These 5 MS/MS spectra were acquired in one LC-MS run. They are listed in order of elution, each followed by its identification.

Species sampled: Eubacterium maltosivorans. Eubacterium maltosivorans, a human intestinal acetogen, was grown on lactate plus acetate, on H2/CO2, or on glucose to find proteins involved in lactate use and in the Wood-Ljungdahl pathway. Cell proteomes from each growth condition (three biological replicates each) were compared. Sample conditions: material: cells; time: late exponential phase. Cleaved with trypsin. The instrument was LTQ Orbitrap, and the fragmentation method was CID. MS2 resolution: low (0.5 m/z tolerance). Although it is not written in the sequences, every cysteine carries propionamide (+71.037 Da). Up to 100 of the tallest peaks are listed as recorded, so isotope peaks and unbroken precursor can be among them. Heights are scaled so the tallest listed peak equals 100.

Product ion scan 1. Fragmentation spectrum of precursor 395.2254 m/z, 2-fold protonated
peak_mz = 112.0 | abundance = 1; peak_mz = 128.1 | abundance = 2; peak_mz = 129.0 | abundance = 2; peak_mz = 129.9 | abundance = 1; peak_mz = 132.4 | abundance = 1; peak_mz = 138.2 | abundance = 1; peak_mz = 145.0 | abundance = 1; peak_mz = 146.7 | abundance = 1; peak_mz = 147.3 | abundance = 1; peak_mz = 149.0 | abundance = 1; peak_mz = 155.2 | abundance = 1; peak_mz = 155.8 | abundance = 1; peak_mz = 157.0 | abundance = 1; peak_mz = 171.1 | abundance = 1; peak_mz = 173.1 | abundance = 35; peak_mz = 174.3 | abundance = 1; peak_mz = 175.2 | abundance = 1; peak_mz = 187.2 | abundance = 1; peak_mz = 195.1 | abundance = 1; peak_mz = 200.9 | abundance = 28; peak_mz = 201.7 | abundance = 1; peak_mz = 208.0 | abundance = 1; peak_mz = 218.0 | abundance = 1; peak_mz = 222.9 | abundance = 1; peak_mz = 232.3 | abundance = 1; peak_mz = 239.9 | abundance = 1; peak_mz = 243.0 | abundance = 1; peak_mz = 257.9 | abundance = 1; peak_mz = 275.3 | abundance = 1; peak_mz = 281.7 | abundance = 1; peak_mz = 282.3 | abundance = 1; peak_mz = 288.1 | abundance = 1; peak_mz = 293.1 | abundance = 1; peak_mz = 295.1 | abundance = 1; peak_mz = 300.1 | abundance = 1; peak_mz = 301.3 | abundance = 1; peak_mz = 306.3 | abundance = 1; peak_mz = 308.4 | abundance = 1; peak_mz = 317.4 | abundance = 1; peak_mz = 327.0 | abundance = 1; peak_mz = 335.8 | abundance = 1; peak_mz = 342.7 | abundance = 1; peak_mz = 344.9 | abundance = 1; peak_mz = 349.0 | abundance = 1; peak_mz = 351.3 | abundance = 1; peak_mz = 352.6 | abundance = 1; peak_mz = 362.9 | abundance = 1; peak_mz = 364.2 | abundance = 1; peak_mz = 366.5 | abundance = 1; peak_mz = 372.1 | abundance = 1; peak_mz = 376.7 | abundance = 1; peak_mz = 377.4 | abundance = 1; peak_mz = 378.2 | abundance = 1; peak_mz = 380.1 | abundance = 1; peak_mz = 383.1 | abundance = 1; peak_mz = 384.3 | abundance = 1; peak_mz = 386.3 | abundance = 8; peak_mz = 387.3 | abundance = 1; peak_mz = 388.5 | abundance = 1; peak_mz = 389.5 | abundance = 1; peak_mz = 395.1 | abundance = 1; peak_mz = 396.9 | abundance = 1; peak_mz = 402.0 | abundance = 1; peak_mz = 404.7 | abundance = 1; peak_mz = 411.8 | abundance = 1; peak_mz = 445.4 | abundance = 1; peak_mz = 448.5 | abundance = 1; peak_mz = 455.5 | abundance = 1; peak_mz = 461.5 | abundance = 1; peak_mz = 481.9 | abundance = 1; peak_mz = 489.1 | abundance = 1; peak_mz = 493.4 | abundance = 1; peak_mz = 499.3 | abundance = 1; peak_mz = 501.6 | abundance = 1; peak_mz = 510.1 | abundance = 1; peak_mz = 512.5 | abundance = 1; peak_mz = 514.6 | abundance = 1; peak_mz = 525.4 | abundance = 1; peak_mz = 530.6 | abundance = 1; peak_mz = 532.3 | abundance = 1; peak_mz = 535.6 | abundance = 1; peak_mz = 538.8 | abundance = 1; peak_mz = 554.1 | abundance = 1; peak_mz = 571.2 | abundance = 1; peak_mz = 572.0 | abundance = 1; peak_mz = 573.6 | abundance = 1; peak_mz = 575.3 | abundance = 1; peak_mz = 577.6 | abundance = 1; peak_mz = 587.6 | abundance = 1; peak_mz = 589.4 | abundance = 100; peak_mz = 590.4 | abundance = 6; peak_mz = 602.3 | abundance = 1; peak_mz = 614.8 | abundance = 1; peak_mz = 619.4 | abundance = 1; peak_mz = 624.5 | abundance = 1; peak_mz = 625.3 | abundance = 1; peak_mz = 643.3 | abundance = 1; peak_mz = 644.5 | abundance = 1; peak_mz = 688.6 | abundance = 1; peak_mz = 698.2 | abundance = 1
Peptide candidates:
1. TVGSGAVAK | probable, 90%
Chemical formula: C33H60N10O12
From protein: Elongation factor Tu (tuf, A0A2A5TGZ6)
Location: 385-393
Ions assigned: 589.4 -> y7, 173.1 -> a2, 200.9 -> b2, 386.3 -> p-H2O(2+), 590.4 -> y7 13C

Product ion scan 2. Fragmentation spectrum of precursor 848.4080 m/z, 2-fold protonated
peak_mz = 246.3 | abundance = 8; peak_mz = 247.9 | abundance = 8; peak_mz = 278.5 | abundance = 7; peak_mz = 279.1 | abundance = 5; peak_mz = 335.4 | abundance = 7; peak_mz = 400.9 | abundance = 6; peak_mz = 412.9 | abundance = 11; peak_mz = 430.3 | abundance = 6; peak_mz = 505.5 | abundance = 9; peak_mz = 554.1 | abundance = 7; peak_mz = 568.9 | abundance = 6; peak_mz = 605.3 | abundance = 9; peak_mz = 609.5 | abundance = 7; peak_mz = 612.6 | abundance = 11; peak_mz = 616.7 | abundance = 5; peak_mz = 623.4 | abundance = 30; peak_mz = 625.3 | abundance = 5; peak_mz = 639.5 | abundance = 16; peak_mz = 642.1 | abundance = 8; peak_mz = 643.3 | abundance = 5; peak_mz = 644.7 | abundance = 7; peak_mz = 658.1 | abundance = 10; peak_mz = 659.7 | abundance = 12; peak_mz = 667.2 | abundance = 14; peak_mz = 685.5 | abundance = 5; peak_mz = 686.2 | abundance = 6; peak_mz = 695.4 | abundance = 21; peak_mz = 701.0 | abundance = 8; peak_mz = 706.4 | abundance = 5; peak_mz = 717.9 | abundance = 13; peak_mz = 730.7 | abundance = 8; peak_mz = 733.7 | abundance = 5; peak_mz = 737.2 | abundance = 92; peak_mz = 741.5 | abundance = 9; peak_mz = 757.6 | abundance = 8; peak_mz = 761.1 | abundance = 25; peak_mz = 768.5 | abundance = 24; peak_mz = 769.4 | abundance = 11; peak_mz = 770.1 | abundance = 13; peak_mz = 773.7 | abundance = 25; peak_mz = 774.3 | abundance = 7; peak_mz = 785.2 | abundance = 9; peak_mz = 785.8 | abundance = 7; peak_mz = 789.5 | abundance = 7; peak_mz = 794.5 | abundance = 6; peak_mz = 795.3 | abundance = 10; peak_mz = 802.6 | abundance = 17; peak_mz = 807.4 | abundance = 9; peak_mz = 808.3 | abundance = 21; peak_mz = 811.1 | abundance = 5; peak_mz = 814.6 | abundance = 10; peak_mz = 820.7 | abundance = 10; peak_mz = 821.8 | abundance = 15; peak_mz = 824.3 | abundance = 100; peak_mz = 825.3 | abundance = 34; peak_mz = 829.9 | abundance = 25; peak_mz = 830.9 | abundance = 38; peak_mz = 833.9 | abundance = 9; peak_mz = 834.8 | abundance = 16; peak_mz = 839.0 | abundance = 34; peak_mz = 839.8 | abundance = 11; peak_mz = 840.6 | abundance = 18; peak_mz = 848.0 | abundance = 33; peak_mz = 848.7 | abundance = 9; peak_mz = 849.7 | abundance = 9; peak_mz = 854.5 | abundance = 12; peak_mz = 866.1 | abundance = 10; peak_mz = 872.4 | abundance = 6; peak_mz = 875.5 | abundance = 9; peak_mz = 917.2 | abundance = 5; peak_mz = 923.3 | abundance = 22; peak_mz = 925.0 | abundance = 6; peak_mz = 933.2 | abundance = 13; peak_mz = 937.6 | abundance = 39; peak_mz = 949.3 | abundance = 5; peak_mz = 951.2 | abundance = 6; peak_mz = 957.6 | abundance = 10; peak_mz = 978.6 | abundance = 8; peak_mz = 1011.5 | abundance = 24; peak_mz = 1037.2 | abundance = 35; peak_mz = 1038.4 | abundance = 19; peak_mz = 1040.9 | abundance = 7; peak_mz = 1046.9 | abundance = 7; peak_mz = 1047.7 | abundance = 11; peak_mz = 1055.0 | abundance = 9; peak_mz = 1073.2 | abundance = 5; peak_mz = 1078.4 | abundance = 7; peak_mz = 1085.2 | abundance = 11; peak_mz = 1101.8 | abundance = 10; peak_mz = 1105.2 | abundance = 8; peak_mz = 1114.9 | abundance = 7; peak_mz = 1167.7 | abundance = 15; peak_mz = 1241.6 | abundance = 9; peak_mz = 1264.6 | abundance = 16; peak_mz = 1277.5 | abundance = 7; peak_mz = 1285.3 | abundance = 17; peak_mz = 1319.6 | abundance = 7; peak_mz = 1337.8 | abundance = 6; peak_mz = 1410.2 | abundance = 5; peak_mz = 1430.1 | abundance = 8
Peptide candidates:
1. VSVDEQTISNPDYTK | confident, 99%
Chemical formula: C72H114N18O29
From protein: ABC transporter substrate-binding protein (CPZ25_014725, A0A4P9CAC2)
Location: 412-426
Ions assigned: 824.3 -> y7, 737.2 -> y6, 937.6 -> y8, 839.0 -> p-H2O(2+), 825.3 -> y7 13C, 623.4 -> y5, 1285.3 -> b12, 412.9 -> y7(2+), 658.1 -> b6, 247.9 -> y2, 1277.5 -> y11-H2O, 872.4 -> b8

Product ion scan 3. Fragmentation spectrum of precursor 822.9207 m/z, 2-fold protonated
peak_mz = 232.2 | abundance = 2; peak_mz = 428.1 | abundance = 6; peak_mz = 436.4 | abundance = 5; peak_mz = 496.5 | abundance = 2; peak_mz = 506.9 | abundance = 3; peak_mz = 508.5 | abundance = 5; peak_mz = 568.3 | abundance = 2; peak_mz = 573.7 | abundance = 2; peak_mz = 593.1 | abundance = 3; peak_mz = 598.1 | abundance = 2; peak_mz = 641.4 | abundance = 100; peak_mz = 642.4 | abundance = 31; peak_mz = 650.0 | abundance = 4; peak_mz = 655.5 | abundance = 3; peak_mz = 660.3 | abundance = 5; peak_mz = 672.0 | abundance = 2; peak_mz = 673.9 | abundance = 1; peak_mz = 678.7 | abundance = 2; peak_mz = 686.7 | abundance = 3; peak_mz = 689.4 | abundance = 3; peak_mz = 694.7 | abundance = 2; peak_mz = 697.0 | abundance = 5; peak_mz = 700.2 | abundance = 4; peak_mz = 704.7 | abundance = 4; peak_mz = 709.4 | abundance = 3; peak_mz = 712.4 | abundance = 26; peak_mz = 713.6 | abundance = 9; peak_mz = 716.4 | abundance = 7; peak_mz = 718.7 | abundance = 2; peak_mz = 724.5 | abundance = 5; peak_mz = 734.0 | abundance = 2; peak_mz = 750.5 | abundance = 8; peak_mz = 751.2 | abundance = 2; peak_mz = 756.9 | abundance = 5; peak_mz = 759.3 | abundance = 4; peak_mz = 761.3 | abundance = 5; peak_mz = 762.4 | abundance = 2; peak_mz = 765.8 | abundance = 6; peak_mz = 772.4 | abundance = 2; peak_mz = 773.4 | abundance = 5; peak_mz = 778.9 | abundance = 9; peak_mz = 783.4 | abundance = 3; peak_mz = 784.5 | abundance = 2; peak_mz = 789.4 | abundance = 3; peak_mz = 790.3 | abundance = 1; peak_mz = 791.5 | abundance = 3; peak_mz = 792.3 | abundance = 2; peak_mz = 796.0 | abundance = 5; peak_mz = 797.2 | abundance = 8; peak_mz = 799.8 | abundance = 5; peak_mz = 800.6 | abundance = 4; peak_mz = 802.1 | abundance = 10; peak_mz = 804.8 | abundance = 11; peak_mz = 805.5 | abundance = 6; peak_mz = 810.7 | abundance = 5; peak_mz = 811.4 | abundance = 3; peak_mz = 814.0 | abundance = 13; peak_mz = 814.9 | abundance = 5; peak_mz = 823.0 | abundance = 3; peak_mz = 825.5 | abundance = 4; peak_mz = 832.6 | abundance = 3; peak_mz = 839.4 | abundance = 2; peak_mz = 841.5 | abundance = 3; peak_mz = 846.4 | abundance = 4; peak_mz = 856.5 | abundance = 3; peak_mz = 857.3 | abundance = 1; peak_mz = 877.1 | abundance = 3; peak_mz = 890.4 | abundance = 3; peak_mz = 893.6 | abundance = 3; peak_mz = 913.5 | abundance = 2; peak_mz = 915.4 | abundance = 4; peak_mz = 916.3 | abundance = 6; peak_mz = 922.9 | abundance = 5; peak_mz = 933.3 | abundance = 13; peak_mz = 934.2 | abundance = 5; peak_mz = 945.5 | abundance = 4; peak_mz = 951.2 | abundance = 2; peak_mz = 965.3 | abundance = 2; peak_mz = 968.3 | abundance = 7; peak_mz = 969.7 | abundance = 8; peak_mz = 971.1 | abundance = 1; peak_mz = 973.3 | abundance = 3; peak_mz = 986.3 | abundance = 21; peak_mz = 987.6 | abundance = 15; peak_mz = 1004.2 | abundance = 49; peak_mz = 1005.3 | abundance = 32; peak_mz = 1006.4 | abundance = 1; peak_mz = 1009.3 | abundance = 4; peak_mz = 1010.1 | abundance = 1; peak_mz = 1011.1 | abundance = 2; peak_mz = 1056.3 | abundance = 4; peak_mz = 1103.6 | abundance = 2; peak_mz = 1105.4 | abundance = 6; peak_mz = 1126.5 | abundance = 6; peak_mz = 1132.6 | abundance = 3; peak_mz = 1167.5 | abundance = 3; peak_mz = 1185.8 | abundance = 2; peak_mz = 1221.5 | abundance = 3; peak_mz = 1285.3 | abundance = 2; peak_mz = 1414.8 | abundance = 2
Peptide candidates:
1. LTAEGGGSFLAPPSQGR | probable, 90%
Chemical formula: C71H113N21O24
From protein: Bifunctional metallophosphatase/5'-nucleotidase (CPZ25_017185, A0A4P9CBG0)
Location: 594-610
Ions assigned: 641.4 -> y6, 1004.2 -> b11, 1005.3 -> b11 13C, 642.4 -> y6 13C, 712.4 -> y7, 986.3 -> b11-H2O, 814.0 -> p-H2O(2+), 933.3 -> b10, 713.6 -> y7 13C, 934.2 -> b10 13C, 915.4 -> b10-H2O, 825.5 -> y8, 232.2 -> y2, 568.3 -> b7-H2O

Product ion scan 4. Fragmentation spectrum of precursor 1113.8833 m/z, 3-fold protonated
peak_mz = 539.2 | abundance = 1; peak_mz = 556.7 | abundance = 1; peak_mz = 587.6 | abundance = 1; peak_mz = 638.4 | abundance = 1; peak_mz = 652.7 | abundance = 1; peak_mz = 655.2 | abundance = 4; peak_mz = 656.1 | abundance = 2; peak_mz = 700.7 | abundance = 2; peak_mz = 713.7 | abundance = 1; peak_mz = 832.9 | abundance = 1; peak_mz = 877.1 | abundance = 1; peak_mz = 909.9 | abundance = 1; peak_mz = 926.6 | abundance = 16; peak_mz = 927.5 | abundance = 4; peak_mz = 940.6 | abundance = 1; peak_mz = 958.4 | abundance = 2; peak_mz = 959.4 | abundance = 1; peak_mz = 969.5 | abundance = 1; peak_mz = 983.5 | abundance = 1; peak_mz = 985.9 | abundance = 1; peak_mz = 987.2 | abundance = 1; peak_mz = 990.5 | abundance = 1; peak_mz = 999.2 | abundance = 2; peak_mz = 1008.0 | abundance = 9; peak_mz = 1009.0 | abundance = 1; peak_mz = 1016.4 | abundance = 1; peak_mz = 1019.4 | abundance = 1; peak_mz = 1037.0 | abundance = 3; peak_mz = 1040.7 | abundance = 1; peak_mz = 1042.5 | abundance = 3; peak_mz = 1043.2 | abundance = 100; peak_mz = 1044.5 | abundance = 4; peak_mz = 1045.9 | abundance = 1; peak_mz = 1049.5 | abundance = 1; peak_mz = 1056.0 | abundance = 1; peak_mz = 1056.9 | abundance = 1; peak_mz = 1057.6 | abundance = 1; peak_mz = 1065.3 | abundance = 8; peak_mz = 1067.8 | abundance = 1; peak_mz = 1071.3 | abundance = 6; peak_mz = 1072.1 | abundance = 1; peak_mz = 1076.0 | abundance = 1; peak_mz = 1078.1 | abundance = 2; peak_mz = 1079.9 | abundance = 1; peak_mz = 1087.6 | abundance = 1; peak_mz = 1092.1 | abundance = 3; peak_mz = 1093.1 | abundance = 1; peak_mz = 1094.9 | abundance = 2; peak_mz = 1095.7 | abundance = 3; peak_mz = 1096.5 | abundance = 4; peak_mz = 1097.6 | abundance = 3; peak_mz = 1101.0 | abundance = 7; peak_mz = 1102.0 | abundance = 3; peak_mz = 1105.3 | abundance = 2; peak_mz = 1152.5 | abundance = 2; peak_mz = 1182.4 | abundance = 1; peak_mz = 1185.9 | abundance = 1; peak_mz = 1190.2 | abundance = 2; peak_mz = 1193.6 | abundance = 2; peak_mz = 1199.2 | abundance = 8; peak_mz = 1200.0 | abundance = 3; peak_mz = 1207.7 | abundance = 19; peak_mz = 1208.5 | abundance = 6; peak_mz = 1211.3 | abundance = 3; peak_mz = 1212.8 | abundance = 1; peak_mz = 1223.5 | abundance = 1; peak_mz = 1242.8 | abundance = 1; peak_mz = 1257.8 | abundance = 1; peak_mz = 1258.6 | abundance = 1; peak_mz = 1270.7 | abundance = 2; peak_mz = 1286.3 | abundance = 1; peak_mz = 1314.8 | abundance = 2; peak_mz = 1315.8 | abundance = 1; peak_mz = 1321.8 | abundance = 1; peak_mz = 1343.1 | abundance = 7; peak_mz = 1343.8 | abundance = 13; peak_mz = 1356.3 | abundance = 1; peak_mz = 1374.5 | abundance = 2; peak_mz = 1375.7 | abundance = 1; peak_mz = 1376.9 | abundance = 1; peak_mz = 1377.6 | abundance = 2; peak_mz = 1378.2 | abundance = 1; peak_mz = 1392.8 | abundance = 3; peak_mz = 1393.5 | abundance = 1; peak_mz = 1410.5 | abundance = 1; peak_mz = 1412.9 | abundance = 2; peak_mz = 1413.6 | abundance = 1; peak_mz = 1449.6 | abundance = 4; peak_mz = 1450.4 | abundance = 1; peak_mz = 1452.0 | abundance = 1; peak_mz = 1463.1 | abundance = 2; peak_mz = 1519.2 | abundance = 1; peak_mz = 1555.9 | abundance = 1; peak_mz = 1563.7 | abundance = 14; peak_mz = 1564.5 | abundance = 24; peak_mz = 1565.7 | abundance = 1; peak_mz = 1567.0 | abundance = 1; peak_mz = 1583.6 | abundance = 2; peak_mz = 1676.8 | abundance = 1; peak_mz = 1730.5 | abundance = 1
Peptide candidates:
1. NVPMNVGGGPLYGHSALGEDYVWPELAVNGAR | confident, 99%
Chemical formula: C149H223N41O45S
From protein: Uncharacterized protein (CPZ25_000625, A0A4P9C3F6)
Location: 170-201
Ions assigned: 1207.7 -> b23(2+), 926.6 -> y9, 1563.7 -> y30(2+), 1065.3 -> b21(2+), 1343.1 -> y26(2+), 1071.3 -> y20(2+), 927.5 -> y9 13C, 655.2 -> b6, 1449.6 -> y28(2+), 1042.5 -> y19(2+), 1392.8 -> y27(2+), 1374.5 -> y12, 1193.6 -> y11-H2O, 656.1 -> b6 13C, 1375.7 -> y12 13C

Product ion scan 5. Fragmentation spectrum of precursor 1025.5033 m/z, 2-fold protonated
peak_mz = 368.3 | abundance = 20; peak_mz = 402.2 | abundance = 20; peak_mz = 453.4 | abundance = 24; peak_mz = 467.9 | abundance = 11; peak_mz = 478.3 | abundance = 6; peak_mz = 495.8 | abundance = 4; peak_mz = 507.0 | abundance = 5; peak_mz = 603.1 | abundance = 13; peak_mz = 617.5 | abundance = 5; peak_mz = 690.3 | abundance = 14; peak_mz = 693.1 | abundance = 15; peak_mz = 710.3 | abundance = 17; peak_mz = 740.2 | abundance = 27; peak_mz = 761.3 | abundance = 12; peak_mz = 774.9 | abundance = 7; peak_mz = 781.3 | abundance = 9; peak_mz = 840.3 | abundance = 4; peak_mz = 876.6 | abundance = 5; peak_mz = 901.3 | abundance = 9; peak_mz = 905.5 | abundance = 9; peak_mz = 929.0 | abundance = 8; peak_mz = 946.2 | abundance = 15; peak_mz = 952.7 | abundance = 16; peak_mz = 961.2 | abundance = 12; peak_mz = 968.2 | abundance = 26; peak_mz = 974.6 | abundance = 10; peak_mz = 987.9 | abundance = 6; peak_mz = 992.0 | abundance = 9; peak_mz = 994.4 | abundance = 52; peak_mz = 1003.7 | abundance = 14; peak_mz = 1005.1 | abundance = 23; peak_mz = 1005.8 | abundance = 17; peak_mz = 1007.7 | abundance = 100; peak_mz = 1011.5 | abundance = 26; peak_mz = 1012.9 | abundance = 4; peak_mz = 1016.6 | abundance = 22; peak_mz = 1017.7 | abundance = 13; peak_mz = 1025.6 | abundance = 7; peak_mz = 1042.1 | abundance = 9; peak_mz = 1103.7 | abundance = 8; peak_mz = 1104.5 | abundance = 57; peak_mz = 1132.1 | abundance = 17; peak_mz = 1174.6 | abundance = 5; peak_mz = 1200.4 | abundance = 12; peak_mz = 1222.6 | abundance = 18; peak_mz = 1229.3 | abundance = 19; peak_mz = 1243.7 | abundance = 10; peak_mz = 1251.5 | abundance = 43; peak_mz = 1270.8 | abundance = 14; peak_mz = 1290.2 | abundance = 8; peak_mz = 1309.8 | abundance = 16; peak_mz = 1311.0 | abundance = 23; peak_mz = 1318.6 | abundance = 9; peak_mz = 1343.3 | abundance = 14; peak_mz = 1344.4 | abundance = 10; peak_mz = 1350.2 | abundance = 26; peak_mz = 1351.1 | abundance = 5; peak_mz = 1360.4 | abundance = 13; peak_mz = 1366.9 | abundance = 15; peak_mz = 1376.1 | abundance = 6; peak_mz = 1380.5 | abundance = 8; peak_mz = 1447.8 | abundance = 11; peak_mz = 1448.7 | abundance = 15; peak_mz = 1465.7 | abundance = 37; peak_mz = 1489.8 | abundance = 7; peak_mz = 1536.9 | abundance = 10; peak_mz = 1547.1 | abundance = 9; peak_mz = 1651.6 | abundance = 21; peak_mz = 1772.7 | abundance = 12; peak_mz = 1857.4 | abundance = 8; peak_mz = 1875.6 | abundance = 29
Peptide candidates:
1. ELASLADVFVEDAFGSSHR | confident, 99%
Chemical formula: C90H136N24O31
From protein: Phosphoglycerate kinase (pgk, A0A4V1GMC8)
Location: 135-153
Ions assigned: 1104.5 -> y10, 1251.5 -> y11, 1465.7 -> y13, 1875.6 -> b18, 1005.1 -> y9, 1016.6 -> p-H2O(2+), 1651.6 -> b16, 946.2 -> b9, 690.3 -> y6, 1360.4 -> b13, 961.2 -> y18(2+), 761.3 -> y7, 781.3 -> b8-H2O, 1489.8 -> b14-H2O, 876.6 -> y8, 1174.6 -> b11